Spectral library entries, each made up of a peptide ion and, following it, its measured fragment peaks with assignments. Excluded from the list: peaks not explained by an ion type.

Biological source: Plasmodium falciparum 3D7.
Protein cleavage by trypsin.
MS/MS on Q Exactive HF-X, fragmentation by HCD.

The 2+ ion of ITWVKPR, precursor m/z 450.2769
70.066 = 13 = Imm-P
72.082 = 24 = Imm-V
74.061 = 8 = Imm-T
84.082 = 21 = Imm-K-NH3
86.097 = 100 = Imm-L/I
159.092 = 13 = Imm-W
175.119 = 24 = y1
187.145 = 16 = a2
272.173 = 9 = y2
343.210 = 9 = y5^2+
393.734 = 8 = y6^2+
400.267 = 13 = y3
499.337 = 19 = y4
685.418 = 18 = y5
786.461 = 6 = y6
Assignment confidence: 99%

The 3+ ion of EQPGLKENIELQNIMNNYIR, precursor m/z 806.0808
175.119 = 20 = y1
240.099 = 41 = b2-H2O
241.081 = 13 = b2-NH3
242.151 = 14 = internal LQ
258.110 = 31 = b2
318.179 = 8 = b6-H2O^2+
357.175 = 6 = internal ENI
451.269 = 6 = y3
496.260 = 6 = b9-H2O^2+
565.304 = 8 = y4
679.352 = 32 = y5
810.395 = 100 = y6
923.473 = 31 = y7
991.505 = 8 = b9-H2O
992.485 = 10 = b9-NH3
1037.531 = 50 = y8
1071.545 = 12 = y18-NH3^2+
1080.062 = 16 = y18^2+
1120.574 = 10 = b10-H2O
1138.562 = 11 = b10
1165.573 = 27 = y9
1278.648 = 12 = y10
1407.698 = 12 = y11
Assignment confidence: 99%

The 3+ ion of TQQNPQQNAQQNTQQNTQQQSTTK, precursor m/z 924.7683
230.114 = 100 = b2
243.109 = 24 = internal QN
257.126 = 27 = internal QQ
340.167 = 20 = b3-H2O
358.175 = 48 = b3
436.241 = 61 = y4
455.193 = 29 = b4-NH3
468.224 = 35 = internal QQNP
472.218 = 82 = b4
564.301 = 36 = y5
675.334 = 27 = y6-NH3
692.361 = 48 = y6
820.421 = 33 = y7
825.389 = 18 = b7
921.460 = 47 = y8
1035.502 = 63 = y9
1145.557 = 21 = y10-H2O
1146.544 = 30 = y10-NH3
1163.567 = 55 = y10
1274.595 = 35 = y11-NH3
1392.660 = 21 = y12
1506.727 = 27 = y13
Assignment confidence: 99%

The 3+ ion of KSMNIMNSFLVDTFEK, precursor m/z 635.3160
147.114 = 20 = y1
246.092 = 17 = internal MN
258.145 = 19 = y2-H2O
276.156 = 24 = y2
316.150 = 15 = internal VDT
333.123 = 11 = internal SMN
346.139 = 12 = internal DTF-H2O
364.150 = 5 = internal DTF
378.164 = 7 = internal TFE
423.225 = 28 = y3
429.236 = 7 = internal LVDT
444.193 = 10 = b4-NH3
445.207 = 13 = b8-NH3^2+
446.208 = 13 = internal SMNI
461.220 = 9 = b4
524.275 = 45 = y4
557.278 = 16 = b5-NH3
574.305 = 52 = b5
639.300 = 64 = y5
688.324 = 7 = b6-NH3
705.348 = 26 = b6
720.361 = 6 = y6-H2O
738.368 = 100 = y6
819.383 = 14 = b7
851.454 = 77 = y7
888.413 = 23 = y15^2+
889.403 = 18 = b8-NH3
906.414 = 31 = b8
998.523 = 13 = y8
1036.450 = 14 = b9-NH3
1053.480 = 16 = b9
1085.546 = 11 = y9
1199.585 = 6 = y10
Assignment confidence: 99%

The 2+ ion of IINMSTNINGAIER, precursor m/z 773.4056
199.181 = 100 = a2
227.176 = 60 = b2
341.219 = 68 = b3
371.192 = 40 = internal GAIE
417.248 = 23 = y3
659.348 = 46 = y6
660.342 = 20 = b6
987.514 = 48 = y9
1074.554 = 93 = y10
1205.596 = 48 = y11
1319.629 = 63 = y12
Assignment confidence: 99%

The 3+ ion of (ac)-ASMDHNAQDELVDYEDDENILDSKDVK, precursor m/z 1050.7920
244.092 = 6 = internal QD
245.077 = 18 = internal DE
246.182 = 38 = y2
251.103 = 11 = internal DY-CO
279.098 = 8 = internal DY
293.114 = 6 = internal YE
328.188 = 6 = internal LVD
334.106 = 4 = internal SMD
358.162 = 5 = internal DEL
360.105 = 5 = internal EDD
361.209 = 14 = y3
408.141 = 8 = internal DYE
430.228 = 3 = internal SKDV
446.190 = 3 = internal DSKD
474.146 = 3 = internal DDEN
489.304 = 7 = y4
498.183 = 3 = b9-NH3^2+
506.694 = 8 = b9^2+
571.216 = 17 = b10^2+
576.336 = 38 = y5
584.213 = 13 = b5
627.756 = 9 = b11^2+
638.324 = 6 = y11^2+
691.363 = 33 = y6
698.255 = 17 = b6
760.358 = 3 = y13^2+
769.294 = 24 = b7
786.427 = 3 = y7-H2O
804.447 = 47 = y7
897.353 = 32 = b8
917.534 = 17 = y8
948.931 = 4 = y16^2+
949.439 = 5 = y16^2+ M+1
994.364 = 6 = b9-H2O
995.345 = 5 = b9-NH3
1012.378 = 34 = b9
1031.583 = 20 = y9
1141.424 = 100 = b10
1160.622 = 13 = y10
1237.487 = 7 = b11-NH3
1254.509 = 73 = b11
1275.639 = 16 = y11
1353.577 = 50 = b12
1390.672 = 35 = y12
1453.093 = 9 = b25^2+
1468.607 = 46 = b13
1501.705 = 7 = y13-H2O
1519.718 = 27 = y13
1631.670 = 10 = b14
1682.774 = 19 = y14
1779.807 = 6 = y15-H2O
1780.808 = 10 = y15-H2O M+1
1797.812 = 36 = y15
1896.876 = 8 = y16
2233.826 = 2 = b19
Assignment confidence: 99%